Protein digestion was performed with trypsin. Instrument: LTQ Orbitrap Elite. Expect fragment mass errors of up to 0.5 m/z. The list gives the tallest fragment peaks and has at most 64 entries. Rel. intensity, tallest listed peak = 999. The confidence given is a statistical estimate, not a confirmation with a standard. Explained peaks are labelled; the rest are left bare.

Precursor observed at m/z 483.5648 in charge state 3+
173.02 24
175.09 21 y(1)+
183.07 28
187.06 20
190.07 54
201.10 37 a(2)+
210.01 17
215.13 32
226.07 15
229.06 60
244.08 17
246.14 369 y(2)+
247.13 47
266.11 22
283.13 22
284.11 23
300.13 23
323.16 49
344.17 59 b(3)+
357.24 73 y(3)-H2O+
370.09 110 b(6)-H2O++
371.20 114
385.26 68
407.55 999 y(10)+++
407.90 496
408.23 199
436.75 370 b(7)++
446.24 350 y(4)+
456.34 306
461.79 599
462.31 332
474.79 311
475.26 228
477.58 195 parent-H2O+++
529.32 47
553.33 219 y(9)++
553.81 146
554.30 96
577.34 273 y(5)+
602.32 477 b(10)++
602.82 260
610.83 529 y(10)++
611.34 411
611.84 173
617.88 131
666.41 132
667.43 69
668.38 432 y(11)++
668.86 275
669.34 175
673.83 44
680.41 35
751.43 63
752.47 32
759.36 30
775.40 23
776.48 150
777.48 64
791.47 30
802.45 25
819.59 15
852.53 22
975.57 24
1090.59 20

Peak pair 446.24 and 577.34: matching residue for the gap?
The peaks are 131.10 apart, matching methionine (M) with residue mass 131.04.

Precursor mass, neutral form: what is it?
Evaluating 3 × (m/z − 1.00728) gives 1447.673 Da.

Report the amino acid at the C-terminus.
Residue: arginine (R).

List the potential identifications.
IDDKREDMAEAR (prob. 0.99)